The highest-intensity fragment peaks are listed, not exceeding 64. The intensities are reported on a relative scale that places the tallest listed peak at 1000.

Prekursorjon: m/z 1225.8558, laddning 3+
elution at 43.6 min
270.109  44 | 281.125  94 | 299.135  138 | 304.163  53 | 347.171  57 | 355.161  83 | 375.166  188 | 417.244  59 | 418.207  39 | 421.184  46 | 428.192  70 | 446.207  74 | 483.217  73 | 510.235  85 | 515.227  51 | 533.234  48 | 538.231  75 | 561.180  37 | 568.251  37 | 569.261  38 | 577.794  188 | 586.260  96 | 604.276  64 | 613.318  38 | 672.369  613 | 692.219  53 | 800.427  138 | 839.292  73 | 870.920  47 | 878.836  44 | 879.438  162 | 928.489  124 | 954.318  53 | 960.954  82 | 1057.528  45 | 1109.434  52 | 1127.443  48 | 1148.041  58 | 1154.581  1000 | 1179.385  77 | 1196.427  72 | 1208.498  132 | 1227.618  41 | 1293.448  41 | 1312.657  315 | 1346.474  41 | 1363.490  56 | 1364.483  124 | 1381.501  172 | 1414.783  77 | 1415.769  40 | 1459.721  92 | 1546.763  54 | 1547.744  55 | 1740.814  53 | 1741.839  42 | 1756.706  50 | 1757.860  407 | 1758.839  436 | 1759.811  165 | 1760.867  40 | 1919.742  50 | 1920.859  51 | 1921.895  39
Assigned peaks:
y2 +ER: 304.163
y3 +L: 417.244
y6 +PSA: 672.369
y7 +Q: 800.427
y8 +Q: 928.489
y9 +E: 1057.528
y10 +P: 1154.581
y10^2+: 577.794
y11^2+ +A: 613.318
y12 +S: 1312.657
y13 +F: 1459.721
y14 +S: 1546.763
y16 +PN: 1757.860
y16^2+: 879.438
y17^2+ +Y: 960.954
y20^2+ +PNY: 1148.041
b3 +DGP: 270.109
b5 +MC[Carbamidomethyl]: 561.180
b6 +M: 692.219
b7 +F: 839.292
b8 +D: 954.318
b10 +NQ: 1196.427
b13 +GGA: 1381.501
y16-17: 1740.814
y16-17^2+: 870.920
b10-17: 1179.385
b12-17: 1293.448
b13-18: 1363.490
b13-17: 1364.483
int(PNS-18): 281.125
int(PNS): 299.135
int(PEQ): 355.161
int(PNY): 375.166
int(APNY): 446.207
int(PEQQ): 483.217
int(PNSFS): 533.234
int(PNYY): 538.231
int(PNSFSA): 604.276
Interpretation: DGPMC[Carbamidomethyl]MFDNQGGAPNYYPNSFSAPEQQPSALER, 99%
Molecular formula: C157H227N43O54S3 | Calculated mass: 3674.5501 Da | Precursor error: -1.2 ppm | Share of listed intensity explained: 73% | Backbone bonds with an ion: 20 of 32 | Protein: Catalase (CAT, F7D854) | Observed mass: 3674.546 Da | Order not shown by the fragments: D1-P3, M4-C5, N9-Q10, G11-A13, P14-Y16, P18-N19, P28-A30, E32-R33

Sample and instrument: In terms of species, the sample is from Equus caballus. Sample details: material: spermatozoa (semen pellet). Digested with trypsin. Setup: Q Exactive HF, HCD.